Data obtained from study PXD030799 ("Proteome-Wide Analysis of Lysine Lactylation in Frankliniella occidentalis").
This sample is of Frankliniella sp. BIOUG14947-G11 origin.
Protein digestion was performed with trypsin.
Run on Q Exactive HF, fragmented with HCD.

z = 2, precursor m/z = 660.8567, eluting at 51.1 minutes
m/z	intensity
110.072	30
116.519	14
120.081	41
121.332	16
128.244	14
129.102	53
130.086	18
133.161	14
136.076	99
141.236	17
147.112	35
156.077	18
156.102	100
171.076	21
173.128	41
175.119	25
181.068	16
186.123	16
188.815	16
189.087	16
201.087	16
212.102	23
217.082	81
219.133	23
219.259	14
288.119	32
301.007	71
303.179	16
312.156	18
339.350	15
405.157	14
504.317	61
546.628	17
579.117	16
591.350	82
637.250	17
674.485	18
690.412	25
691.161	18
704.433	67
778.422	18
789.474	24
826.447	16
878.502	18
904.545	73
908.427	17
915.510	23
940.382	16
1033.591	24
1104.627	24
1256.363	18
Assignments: 147.112 y1 +K | 504.317 y4 +PFI | 591.350 y5 +S | 704.433 y6 +L | 904.545 y7 +K[+72.0211] | 1033.591 y8 +E | 1104.627 y9 +A | 217.082 b2 +TD | 288.119 b3 +A | 129.102 y1-H2O | 130.086 y1-NH3 | 189.087 a2 | 120.081 Imm-F
Rank 1: TDAEK[+72.0211]LSPFIK
Match probability: 90%
Modifications: lactylation on K5; Formula: C60H97N13O20; Mass error: +1.2 ppm; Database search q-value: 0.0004; Order taken from the database: T1-D2, P8-I10